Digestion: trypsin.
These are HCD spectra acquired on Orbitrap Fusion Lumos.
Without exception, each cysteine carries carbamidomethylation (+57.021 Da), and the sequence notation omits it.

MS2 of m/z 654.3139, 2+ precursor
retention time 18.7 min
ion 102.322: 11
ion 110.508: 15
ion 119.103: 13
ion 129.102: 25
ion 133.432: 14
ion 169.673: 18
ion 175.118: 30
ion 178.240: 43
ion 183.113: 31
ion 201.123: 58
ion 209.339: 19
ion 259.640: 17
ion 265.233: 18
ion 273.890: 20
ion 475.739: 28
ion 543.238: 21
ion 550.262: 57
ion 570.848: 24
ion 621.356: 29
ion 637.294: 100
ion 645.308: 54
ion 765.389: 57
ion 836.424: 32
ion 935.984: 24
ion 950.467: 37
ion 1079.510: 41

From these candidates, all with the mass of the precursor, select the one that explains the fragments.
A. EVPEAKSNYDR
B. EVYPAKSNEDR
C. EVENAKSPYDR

Choose C, EVENAKSPYDR.

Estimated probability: 99%
Fragment assignments: 175.118 (y1), 201.123 (a2), 475.739 (y8++), 543.238 (b5), 550.262 (y4), 637.294 (y5), 645.308 (precursor-H2O++), 765.389 (y6), 836.424 (y7), 950.467 (y8), 1079.510 (y9)